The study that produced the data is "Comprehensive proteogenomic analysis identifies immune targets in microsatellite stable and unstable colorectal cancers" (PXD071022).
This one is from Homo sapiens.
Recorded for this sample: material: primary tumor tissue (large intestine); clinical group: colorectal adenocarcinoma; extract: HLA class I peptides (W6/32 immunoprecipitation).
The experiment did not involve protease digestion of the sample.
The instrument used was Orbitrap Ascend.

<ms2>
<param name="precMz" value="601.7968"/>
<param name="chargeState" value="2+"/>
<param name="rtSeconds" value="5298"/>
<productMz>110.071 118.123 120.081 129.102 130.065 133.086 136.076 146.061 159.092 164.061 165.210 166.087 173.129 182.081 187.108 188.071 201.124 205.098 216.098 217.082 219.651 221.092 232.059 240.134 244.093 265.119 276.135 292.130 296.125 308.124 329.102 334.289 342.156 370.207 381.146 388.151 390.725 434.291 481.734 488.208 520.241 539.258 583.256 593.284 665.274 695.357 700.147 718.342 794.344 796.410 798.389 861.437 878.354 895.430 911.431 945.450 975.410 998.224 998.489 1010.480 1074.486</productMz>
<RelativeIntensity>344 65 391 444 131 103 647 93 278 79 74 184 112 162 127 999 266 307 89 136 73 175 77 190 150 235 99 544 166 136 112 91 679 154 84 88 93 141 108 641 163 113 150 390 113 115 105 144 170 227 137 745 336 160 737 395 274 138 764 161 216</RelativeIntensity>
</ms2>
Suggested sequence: KEFDELVHW [99%]
Modifications: none; Formula: C57H79N13O16; Calculated monoisotopic mass: 1201.5768 Da; Error: +1.9 ppm; Bonds covered: 5 of 8; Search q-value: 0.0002; Source protein: Probable ATP-dependent RNA helicase DDX60 (DDX60, Q8IY21); Protein positions: 494-502; Taxon: Homo sapiens; Observed mass: 1201.579 Da; Order not shown by the fragments: F3-D4, E5-V7
Annotation:
110.071	H immonium
120.081	F immonium
159.092	W immonium
205.098	y1
240.134	b2-H2O
342.156	y2
520.241	b4
593.284	parent-NH3^2+
861.437	b7
945.450	y7
998.489	b8
1074.486	y8